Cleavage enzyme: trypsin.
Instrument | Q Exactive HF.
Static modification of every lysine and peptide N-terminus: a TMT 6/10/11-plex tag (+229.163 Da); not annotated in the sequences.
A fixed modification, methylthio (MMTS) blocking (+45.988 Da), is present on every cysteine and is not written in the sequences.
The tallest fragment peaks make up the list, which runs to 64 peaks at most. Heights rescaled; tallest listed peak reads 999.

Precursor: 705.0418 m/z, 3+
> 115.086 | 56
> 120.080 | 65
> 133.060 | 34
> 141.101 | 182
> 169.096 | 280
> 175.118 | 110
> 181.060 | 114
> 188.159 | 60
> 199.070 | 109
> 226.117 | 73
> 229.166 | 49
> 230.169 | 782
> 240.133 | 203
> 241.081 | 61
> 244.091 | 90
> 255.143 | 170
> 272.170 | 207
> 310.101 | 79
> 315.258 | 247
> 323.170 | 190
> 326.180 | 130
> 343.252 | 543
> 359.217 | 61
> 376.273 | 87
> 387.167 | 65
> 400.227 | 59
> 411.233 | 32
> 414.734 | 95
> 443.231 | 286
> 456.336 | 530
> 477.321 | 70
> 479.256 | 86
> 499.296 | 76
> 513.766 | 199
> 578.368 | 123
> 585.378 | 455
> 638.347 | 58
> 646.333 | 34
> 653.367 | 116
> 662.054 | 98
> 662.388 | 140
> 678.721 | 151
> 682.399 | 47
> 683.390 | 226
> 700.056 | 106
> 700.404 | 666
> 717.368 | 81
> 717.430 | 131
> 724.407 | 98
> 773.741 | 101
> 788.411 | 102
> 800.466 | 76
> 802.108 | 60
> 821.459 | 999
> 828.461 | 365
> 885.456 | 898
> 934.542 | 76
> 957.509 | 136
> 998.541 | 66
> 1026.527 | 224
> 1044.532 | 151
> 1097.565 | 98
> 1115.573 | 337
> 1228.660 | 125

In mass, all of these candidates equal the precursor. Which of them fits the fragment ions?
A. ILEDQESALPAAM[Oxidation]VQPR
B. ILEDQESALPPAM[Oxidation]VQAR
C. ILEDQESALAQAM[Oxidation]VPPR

Answer: A
The matched b and y ions number 19 for A, 14 for B and 14 for C.

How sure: very high
Fragment matches: y8-CH4SO = 821.459, y8 = 885.456, cleaved tag = 230.169, b4 = 700.404, b1 = 343.252, b2 = 456.336, b3 = 585.378, b5 = 828.461, b8 = 1115.573, y8 2+ = 443.231, PA internal = 169.096, a1 = 315.258, b7-H2O = 1026.527, y2 = 272.170, PAA internal = 240.133, PA-CO internal = 141.101, y2-NH3 = 255.143, b7 = 1044.532, b6 = 957.509, b9 = 1228.660, y6-CH4SO = 653.367, y1 = 175.118, y7 = 788.411, y7-CH4SO = 724.407, b8-H2O = 1097.565, DQ internal = 244.091, y6 = 717.368, a5 = 800.466, y9-CH4SO = 934.542, y4 = 499.296, QP internal = 226.117, y9 = 998.541, PAAM[Oxidation] internal = 387.167, y3 = 400.227, b4-H2O = 682.399, y5 = 646.333, y8-CH4SO 2+ = 411.233